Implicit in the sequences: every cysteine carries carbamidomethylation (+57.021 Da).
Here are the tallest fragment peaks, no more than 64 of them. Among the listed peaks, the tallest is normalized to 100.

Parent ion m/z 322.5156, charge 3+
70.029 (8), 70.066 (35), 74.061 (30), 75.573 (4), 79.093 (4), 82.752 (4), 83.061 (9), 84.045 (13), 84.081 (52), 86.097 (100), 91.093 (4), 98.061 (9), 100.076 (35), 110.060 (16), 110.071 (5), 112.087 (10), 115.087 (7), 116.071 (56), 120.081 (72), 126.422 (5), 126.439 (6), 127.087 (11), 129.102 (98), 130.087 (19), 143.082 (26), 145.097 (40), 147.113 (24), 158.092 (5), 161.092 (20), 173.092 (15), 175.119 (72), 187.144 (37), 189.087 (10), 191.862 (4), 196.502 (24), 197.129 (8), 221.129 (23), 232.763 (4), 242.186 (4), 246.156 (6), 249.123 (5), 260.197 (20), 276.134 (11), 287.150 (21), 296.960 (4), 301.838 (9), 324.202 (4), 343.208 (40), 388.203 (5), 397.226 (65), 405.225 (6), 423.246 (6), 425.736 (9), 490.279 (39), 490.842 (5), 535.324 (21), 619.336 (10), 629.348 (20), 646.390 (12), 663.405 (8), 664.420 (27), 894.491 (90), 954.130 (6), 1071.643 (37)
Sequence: ATFRFPAR
Estimated confidence: 99%
Alternative assignments: none
Modified residues: none
Monoisotopic mass: 964.5243 Da
Mass error: +0.7 ppm
Explained intensity: 38%
Bonds covered: 6 of 7
Protein's organism: Sordaria macrospora
Observed mass: 964.525 Da
Residues the ladder does not order: F3-R4
What each peak is:
70.029 8 ?
70.066 35 P immonium
74.061 30 T immonium
75.573 4 ?
79.093 4 ?
82.752 4 ?
83.061 9 ?
84.045 13 ?
84.081 52 ?
86.097 100 ?
91.093 4 ?
98.061 9 ?
100.076 35 ?
110.060 16 ?
110.071 5 ?
112.087 10 R-NH3 immonium
115.087 7 ?
116.071 56 ?
120.081 72 F immonium
126.422 5 ?
126.439 6 ?
127.087 11 ?
129.102 98 ?
130.087 19 ?
143.082 26 ?
145.097 40 a2
147.113 24 ?
158.092 5 y1-NH3
161.092 20 ?
173.092 15 b2
175.119 72 y1
187.144 37 ?
189.087 10 ?
191.862 4 ?
196.502 24 ?
197.129 8 ?
221.129 23 ?
232.763 4 ?
242.186 4 ?
246.156 6 y2
249.123 5 ?
260.197 20 ?
276.134 11 ?
287.150 21 ?
296.960 4 ?
301.838 9 ?
324.202 4 ?
343.208 40 y3
388.203 5 ?
397.226 65 y6²⁺
405.225 6 internal TFR
423.246 6 ?
425.736 9 ?
490.279 39 y4
490.842 5 ?
535.324 21 ?
619.336 10 ?
629.348 20 y5-NH3
646.390 12 ?
663.405 8 ?
664.420 27 ?
894.491 90 y7
954.130 6 ?
1071.643 37 ?

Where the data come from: Organism: Sordaria macrospora. Sample conditions: strain: R19027 (wild type); genotype: wild type; genome: PRJNA391581; material: mycelium; time: 7 days; medium: BMM liquid medium; method: trypsin digestion, pH 8. Digested with trypsin.